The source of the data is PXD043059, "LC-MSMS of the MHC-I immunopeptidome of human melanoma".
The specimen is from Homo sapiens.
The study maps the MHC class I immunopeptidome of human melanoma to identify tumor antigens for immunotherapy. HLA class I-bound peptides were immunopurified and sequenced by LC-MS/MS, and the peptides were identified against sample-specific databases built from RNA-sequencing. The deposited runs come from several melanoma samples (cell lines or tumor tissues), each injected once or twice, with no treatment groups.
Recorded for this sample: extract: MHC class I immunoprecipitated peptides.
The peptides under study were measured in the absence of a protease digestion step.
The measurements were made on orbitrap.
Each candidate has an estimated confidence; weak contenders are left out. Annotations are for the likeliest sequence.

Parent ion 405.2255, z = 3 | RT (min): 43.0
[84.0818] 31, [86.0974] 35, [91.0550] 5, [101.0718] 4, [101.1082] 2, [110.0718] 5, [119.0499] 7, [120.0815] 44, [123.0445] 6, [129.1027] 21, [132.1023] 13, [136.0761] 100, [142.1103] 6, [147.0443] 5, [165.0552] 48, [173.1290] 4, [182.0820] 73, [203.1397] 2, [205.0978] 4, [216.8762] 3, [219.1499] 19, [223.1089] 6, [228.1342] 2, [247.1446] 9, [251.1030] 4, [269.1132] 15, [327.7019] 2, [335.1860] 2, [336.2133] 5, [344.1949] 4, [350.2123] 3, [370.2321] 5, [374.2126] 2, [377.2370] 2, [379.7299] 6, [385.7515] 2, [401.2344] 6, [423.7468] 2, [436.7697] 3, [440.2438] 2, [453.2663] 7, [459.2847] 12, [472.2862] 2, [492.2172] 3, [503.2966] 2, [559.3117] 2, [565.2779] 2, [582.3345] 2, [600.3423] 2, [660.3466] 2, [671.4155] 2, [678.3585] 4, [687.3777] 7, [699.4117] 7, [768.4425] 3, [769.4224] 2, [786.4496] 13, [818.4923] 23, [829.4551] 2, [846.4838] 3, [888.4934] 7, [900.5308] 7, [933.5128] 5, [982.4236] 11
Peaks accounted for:
y1	182.0820
y2	269.1132
b3	344.1949
b4	472.2862
b5	600.3423
b6	699.4117
b6^2	350.2123
b7	846.4838
b7^2	423.7468
y2-H2O	251.1030
b4-NH3^2	228.1342
b5-H2O	582.3345
b7-NH3	829.4551
a1	101.1082
a6	671.4155
a7	818.4923
int. VF-CO	219.1499
int. VF	247.1446
int. KQVF	503.2966
immonium K-NH3	84.0818
immonium Q	101.0718
immonium F	120.0815
immonium Y	136.0761
Likeliest peptide: KTNKQVFVSY, 0.99
Mods: none
Formula: C56H88N14O16
Theoretical neutral mass: 1212.6503 Da
Mass error: +3.6 ppm
Intensity explained: 55%
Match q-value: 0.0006
Protein's organism: Homo sapiens
Stretches of unproven order: K1-N3